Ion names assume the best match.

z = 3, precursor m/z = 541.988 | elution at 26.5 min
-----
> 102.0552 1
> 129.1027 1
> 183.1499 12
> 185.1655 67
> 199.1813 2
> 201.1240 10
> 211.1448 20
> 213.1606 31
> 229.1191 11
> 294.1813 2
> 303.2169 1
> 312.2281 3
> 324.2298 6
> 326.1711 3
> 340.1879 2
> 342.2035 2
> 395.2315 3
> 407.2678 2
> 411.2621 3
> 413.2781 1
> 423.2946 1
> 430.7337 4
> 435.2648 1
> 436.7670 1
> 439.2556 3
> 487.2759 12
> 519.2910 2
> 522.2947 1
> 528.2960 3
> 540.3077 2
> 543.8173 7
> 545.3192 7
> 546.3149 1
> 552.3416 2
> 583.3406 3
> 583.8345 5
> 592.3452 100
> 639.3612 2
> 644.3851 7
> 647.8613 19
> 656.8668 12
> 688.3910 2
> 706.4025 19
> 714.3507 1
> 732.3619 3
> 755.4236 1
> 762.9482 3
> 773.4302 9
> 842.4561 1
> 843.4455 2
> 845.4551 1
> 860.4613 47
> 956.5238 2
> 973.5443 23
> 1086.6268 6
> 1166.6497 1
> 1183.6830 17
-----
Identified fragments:
  303.2169 y2+
  545.3192 y4+
  644.3851 y5+
  773.4302 y6+
  860.4613 y7+
  430.7337 y7++
  973.5443 y8+
  487.2759 y8++
  1086.6268 y9+
  543.8173 y9++
  1183.6830 y10+
  592.3452 y10++
  656.8668 y11++
  706.4025 y12++
  762.9482 y13++
  213.1606 b2+
  312.2281 b3+
  129.1027 y1-H2O+
  528.2960 y4-NH3+
  755.4236 y6-H2O+
  842.4561 y7-H2O+
  956.5238 y8-NH3+
  1166.6497 y10-NH3+
  583.3406 y10-H2O++
  583.8345 y10-NH3++
  647.8613 y11-H2O++
  185.1655 a2+
  183.1499 int(PL-CO)
  201.1240 int(IS)
  211.1448 int(PL)
  229.1191 int(VE)
  324.2298 int(PLI)
  326.1711 int(VEP)
  340.1879 int(EPL)
  342.2035 int(IVE)
  411.2621 int(PLIS)
  439.2556 int(IVEP)
  540.3077 int(PLISE)
  102.0552 Imm-E
Peptide: VIVEPLISEVNQRK (almost certain)
Modifications: none
Formula: C72H126N20O22
Theoretical neutral mass: 1622.9356 Da
Bonds covered: 11 of 13
Precursor neutral mass: 1622.942 Da
Order not fixed by the main ion series: N11-Q12, R13-K14

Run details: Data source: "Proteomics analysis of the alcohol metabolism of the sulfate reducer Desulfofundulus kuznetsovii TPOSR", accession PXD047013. The analysed material came from Desulfofundulus sp. TPOSR. The sample: strain: TPOSR (DSM 110707); genome: GCF_011393055.1; material: cells; treatment: lactate (20 mM) as electron donor; time: mid-exponential phase. The digest was prepared with trypsin. Acquired on Orbitrap Exploris 480 with HCD.